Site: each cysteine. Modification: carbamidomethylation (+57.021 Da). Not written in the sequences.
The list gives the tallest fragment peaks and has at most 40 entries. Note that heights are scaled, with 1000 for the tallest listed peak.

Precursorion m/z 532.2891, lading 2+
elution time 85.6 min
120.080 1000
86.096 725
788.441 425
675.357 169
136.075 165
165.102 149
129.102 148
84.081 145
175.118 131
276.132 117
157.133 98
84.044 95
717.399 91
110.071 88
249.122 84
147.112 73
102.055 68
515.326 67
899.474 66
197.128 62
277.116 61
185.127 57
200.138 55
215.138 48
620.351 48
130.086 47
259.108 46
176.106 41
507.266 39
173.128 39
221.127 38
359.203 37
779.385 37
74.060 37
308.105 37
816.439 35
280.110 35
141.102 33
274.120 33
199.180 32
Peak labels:
- immonium Q-NH3, 84.044
- immonium L/I, 86.096
- immonium F, 120.080
- y1, 175.118
- b2-NH3, 259.108
- int LC, 274.120
- b2, 276.132
- y4, 515.326
- y5, 675.357
- y6, 788.441
- y7-NH3, 899.474
Best match: FQLCLQVR
Confidence: confident, 98%
Could also be: none
Modifications: only the fixed ones
Error: -0.7 ppm
Bond coverage: 4 of 7
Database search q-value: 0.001
Source protein: Protein 4.1 homolog,Cytoskeletal protein 4.1,Band 4.1-like protein 1,Band 4.1-like protein 2,Protein 4.1,Band 4.1-like protein 3 (MEDL_32026, A0A8S3SC82)
Position in protein: 310-317
Residues whose order the peaks leave open: F1-Q2, L5-V7

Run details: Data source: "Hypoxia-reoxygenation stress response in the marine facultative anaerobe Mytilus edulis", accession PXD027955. The sample originates from Mytilus edulis. Sample details: material: digestive gland mitochondria; extract: phosphoprotein enrichment; treatment: normoxic control. Proteins were digested with trypsin. The instrument used was Q Exactive.